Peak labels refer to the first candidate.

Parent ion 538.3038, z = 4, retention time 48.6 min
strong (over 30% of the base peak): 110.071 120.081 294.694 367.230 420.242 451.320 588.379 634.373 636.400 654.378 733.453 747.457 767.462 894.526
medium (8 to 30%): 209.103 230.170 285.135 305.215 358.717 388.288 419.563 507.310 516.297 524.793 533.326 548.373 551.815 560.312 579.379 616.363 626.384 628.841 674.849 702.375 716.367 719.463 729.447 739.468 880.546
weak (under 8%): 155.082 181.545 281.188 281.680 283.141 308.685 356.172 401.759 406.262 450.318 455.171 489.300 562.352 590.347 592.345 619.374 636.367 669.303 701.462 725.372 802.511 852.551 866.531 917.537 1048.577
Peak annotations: 451.320 y1 +K(tmtpro), 588.379 y2 +H, 294.694 y2(2+), 701.462 y3 +L, 802.511 y4 +T, 401.759 y4(2+), 917.537 y5 +D, 1048.577 y6 +M, 524.793 y6(2+), 560.312 y7(2+) +A, 628.841 y8(2+) +H, 419.563 y8(3+), 702.375 y9(2+) +F, 420.242 b1 +(tmtpro)-D, 533.326 b2 +I, 634.373 b3 +T, 747.457 b4 +L, 894.526 b5 +F, 516.297 b6(2+) +H, 551.815 b7(2+) +A, 674.849 b9(2+) +MD, 725.372 b10(2+) +T, 616.363 b3-H2O, 729.447 b4-H2O, 716.367 b10-H2O(2+), 719.463 a4, 866.531 a5, 209.103 internal-HA, 285.135 internal-FH, 356.172 internal-FHA, 455.171 internal-HAMD, 110.071 imm H, 120.081 imm F, 305.215 whole tag
Shortlist:
* (tmtpro)-DITLFHAMDTLHK(tmtpro) | 99%
Modifications: a TMTpro tag on the N-terminus and a TMTpro tag on K13 | Intensity explained: 61% | Source protein: Metastasis-associated protein MTA1 (Mta1, Q8K4B0) | Taxon: Mus musculus | Neutral mass: 2149.186 Da | Order not shown by the fragments: none

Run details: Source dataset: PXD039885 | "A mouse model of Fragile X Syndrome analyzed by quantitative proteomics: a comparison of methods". Sample species: Mus musculus. Recorded for this sample: material: cerebellum; tmt mix: wild type and Fmr1 knockout. The protease here was trypsin. The mass spectrometer used was Orbitrap Eclipse, with HCD as the fragmentation method.